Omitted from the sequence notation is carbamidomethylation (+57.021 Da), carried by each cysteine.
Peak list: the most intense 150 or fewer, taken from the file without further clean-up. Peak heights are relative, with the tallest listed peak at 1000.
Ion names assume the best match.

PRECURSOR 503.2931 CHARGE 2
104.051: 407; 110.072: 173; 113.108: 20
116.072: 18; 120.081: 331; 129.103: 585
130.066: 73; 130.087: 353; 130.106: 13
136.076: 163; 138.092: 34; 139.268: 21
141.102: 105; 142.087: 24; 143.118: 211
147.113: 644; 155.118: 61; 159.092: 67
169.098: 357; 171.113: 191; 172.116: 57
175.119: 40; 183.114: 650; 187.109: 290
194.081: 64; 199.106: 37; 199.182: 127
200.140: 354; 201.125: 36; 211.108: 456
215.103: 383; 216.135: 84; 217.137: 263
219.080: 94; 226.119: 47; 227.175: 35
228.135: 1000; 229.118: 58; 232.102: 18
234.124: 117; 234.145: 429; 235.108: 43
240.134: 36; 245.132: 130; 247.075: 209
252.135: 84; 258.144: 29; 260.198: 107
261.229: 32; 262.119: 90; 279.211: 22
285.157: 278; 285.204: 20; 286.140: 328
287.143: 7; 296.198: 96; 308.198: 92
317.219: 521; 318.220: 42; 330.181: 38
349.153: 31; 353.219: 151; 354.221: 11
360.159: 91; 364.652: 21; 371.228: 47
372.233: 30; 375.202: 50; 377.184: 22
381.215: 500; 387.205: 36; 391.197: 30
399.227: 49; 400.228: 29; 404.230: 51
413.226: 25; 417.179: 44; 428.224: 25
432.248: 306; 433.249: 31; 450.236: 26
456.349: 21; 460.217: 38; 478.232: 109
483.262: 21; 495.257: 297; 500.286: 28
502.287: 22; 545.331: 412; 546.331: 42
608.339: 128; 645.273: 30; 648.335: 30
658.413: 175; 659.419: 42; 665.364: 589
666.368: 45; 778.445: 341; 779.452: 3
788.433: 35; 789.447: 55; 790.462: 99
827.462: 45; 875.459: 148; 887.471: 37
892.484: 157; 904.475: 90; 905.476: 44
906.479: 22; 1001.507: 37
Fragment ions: 147.113 -> y(1) | 234.145 -> y(2) | 381.215 -> y(3) | 495.257 -> y(4) | 608.339 -> y(5) | 665.364 -> y(6) | 778.445 -> y(7) | 892.484 -> y(8) | 228.135 -> b(2) | 129.103 -> y(1)-H2O | 130.087 -> y(1)-NH3 | 216.135 -> y(2)-H2O | 478.232 -> y(4)-NH3 | 648.335 -> y(6)-NH3 | 875.459 -> y(8)-NH3 | 211.108 -> b(2)-NH3 | 200.140 -> a(2) | 285.157 -> internal NLG | 349.153 -> internal NFS | 375.202 -> internal LNF | 120.081 -> imm. F | 130.106 -> y(1)-H2O isotope | 666.368 -> y(6) isotope | 779.452 -> y(7) isotope
Sequence: LNLGLNFSK
How sure: confident, 99%
Mods: none
Formula: C46H76N12O13
Calculated mass: 1004.5655 Da
Error: +6.1 ppm
Share of listed intensity explained: 45%
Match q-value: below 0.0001
Neutral mass: 1004.572 Da
Residues the ladder does not order: none

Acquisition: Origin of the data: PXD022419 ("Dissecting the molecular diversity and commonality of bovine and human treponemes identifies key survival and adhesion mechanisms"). The sample: material: cell pellet. Digest: trypsin. These spectra were measured on Q Exactive.